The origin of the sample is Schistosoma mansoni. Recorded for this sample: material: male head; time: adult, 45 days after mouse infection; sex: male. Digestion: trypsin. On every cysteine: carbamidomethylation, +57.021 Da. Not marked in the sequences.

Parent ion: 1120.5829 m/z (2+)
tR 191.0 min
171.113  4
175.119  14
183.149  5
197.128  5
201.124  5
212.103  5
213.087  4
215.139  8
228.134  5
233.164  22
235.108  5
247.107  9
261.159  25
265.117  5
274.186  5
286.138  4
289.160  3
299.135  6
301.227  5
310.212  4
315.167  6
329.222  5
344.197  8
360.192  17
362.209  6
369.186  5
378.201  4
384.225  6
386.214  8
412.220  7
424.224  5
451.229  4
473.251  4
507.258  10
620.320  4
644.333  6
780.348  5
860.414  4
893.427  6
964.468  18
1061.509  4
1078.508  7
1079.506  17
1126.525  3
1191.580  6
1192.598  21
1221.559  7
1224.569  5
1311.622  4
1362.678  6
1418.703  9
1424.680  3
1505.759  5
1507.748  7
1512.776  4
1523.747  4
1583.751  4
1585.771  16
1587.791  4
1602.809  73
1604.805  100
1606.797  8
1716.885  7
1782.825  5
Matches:
1. FLYTLPSGGIINALCFSPNR [firm, 99%]
Modified residues: only the fixed ones
Elemental formula: C103H158N26O28S
Calculated monoisotopic mass: 2239.1460 Da
Cleavages seen: 15 of 19
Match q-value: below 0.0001
Peaks accounted for: 171.113 (internal-GI), 175.119 (y1), 197.128 (internal-TL-H2O), 212.103 (internal-PN), 215.139 (internal-TL), 228.134 (internal-IN), 233.164 (a2), 235.108 (internal-FS), 247.107 (internal-YT-H2O), 261.159 (b2), 265.117 (internal-YT), 289.160 (y2), 299.135 (internal-SPN), 315.167 (internal-SGGI), 360.192 (internal-LYT-H2O), 369.186 (y3-NH3), 378.201 (internal-LYT), 386.214 (y3), 412.220 (internal-PSGGI), 424.224 (b3), 473.251 (y4), 507.258 (b4-H2O), 620.320 (y5), 644.333 (y11-NH3^2+), 780.348 (y6), 893.427 (y7), 964.468 (y8), 1078.508 (y9), 1191.580 (y10), 1418.703 (y13), 1505.759 (y14), 1585.771 (y15-NH3), 1602.809 (y15)